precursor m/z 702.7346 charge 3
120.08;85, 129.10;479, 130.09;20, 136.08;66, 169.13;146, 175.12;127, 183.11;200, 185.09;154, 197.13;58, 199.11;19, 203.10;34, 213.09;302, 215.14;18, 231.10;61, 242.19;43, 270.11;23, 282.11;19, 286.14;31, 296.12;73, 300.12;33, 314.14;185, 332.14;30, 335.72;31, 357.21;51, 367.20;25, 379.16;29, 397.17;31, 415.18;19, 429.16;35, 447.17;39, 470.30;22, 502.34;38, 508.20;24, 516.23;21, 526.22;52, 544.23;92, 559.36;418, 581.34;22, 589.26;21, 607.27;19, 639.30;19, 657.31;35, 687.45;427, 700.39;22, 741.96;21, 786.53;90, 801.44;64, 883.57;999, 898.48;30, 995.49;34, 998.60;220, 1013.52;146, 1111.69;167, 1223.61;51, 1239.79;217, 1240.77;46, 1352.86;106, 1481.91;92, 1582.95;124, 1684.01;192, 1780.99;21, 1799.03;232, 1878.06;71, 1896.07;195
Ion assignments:
ion	m/z
int(VP-CO)	169.13
y(1)	175.12
a(2)	183.11
int(PD-CO)	185.09
int(VP)	197.13
int(TT)	203.10
int(PD)	213.09
int(TL)	215.14
int(TE)	231.10
int(IK)	242.19
int(PDT-H2O)	296.12
int(PDT)	314.14
int(TTE)	332.14
y(6)-NH3 2+	335.72
int(KLD)	357.21
int(PDTT)	415.18
int(DTTE)	447.17
int(IKLD)	470.30
y(4)	502.34
int(PDTTE)	544.23
y(5)	559.36
b(6)-H2O	607.27
int(PDTTEI)	657.31
y(6)	687.45
y(7)	786.53
y(8)	883.57
y(9)	998.60
y(10)	1111.69
b(11)	1223.61
y(11)	1239.79
y(12)	1352.86
y(13)	1481.91
y(14)	1582.95
y(15)	1684.01
y(16)	1799.03
y(17)-H2O	1878.06
y(17)	1896.07
Peptide call: (-17.03)-QVPDTTEIKLDPVKGTLIR (very high, 99%)
Precursor mass error: +4.2 ppm; Intensity explained: 79%; Cleavages seen: 15 of 18; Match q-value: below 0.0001

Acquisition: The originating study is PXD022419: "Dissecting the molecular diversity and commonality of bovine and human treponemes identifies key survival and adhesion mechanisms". The enzyme used for digestion was trypsin. Note that the instrument was Q Exactive.